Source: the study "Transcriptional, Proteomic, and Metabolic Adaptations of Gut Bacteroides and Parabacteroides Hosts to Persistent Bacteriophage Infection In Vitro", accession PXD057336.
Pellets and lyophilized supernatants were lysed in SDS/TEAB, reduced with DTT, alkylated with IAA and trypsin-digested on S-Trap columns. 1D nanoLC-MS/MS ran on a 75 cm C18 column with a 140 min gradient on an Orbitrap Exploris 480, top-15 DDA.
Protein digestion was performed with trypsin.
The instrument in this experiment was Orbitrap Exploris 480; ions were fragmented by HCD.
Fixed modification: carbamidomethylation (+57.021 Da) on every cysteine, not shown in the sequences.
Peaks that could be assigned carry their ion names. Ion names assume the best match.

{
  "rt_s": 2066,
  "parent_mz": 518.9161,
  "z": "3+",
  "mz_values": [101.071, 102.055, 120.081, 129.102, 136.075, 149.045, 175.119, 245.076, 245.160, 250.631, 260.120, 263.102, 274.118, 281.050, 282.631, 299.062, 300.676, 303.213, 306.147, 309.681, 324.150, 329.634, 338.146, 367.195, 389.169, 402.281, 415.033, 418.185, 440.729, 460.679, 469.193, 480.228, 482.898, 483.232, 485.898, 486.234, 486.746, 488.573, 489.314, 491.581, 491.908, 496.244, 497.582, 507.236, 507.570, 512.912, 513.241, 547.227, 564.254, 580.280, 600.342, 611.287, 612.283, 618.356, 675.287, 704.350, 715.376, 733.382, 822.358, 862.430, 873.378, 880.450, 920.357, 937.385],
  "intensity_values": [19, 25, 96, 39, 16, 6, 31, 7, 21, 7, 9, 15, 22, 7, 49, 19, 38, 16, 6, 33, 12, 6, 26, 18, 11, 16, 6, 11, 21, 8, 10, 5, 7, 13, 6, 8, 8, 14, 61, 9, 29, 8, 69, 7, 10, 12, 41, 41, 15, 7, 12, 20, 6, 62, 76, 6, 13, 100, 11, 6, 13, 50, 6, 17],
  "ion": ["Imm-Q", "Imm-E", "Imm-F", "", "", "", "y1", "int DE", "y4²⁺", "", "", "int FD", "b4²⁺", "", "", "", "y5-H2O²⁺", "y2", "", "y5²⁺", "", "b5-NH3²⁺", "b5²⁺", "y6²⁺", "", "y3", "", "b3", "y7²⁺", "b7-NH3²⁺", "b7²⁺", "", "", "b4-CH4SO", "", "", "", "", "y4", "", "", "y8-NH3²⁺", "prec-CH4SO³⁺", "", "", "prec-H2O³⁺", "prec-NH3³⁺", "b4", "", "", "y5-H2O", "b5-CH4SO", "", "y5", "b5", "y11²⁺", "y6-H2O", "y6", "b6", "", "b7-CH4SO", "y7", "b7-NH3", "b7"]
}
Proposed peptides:
1. M[Oxidation]RNEQFDESVKR - 99%
Theoretical neutral mass: 1553.7256 Da | Mass error: +0.5 ppm | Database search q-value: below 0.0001